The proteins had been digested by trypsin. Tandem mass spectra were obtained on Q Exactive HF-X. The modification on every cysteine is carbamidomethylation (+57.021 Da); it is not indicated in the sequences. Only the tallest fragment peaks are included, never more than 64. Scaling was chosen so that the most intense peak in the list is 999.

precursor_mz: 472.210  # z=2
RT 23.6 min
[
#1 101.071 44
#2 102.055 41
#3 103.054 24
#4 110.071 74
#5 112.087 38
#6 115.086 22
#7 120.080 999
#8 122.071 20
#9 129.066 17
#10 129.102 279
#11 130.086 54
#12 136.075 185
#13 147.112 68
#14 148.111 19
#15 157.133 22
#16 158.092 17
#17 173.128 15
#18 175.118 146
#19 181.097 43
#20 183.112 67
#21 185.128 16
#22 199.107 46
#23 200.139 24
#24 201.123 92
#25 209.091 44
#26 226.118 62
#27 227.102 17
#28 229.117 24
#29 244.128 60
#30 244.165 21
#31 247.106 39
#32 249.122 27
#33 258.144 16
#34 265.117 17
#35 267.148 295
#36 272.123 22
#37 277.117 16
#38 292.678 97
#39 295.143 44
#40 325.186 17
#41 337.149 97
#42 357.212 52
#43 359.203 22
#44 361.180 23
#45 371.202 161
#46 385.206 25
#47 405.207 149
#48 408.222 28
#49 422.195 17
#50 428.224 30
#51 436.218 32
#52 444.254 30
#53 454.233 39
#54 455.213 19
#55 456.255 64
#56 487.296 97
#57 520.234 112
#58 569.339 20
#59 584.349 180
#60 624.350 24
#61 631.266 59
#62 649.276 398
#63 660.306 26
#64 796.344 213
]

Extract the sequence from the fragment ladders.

The precursor sits at m/z 472.210 with charge 2+, so the neutral mass is 942.405 Da.

Stepping through the y ions from the C-terminus, beginning from water plus a proton (19.018):
y1 175.118: +156.100 = R
y3 405.207: +230.089 = possibly E + T, or M + V
y4 520.234: +115.027 = D
y5 649.276: +129.042 = E
y6 796.344: +147.068 = F
Gap between the last y ion and the whole peptide (MH+): 147.07 = F

So far the sequence reads FFED{230.089}R, with masses in place of the unread parts.

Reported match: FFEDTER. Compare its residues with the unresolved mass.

TE accounts for the 230.089 gap (calc. 230.090).
Whole peptide: calculated 942.408 Da, measured 942.405.

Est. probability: 0.99
Peak labels: immonium E = 102.055; immonium R-NH3 = 112.087; immonium F = 120.080; y1-NH3 = 158.092; y1 = 175.118; int FE-CO = 249.122; a2 = 267.148; int FE = 277.117; b2 = 295.143; y3 = 405.207; y4 = 520.234; y5-H2O = 631.266; y5 = 649.276; y6 = 796.344